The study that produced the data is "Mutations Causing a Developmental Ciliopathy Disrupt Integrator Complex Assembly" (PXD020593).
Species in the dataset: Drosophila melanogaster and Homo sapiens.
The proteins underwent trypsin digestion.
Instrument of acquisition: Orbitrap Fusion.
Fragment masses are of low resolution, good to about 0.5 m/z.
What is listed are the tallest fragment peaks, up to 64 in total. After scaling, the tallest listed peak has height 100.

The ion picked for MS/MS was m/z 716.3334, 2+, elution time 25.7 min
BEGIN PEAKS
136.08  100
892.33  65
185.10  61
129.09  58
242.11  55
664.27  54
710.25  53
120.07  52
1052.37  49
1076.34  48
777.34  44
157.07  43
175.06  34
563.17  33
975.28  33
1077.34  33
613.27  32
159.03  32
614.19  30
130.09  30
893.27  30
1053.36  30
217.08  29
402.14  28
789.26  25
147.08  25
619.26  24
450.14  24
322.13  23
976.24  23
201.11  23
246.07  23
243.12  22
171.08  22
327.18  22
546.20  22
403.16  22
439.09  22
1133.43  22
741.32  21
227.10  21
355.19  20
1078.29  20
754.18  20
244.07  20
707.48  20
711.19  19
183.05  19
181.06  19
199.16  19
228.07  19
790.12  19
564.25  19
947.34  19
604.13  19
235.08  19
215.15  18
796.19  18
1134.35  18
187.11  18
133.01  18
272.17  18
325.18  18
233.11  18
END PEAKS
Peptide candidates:
* TDYC[+57.0215]DLTLQFR (confidence 0.99)
Theoretical neutral mass: 1430.6500 Da
Error: +1.6 ppm
Explained intensity: 35%
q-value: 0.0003
Measured neutral mass: 1430.652 Da
Order not fixed by the main ion series: T1-D2
Explained peaks: 120.07 immonium F, 136.08 immonium Y, 157.07 y1-18, 175.06 y1, 217.08 b2, 322.13 y2, 450.14 y3, 546.20 y4-17, 563.17 y4, 664.27 y5, 707.48 prec-18(2+), 777.34 y6, 892.33 y7, 893.27 y7 M+1, 1052.37 y8, 1053.36 y8 M+1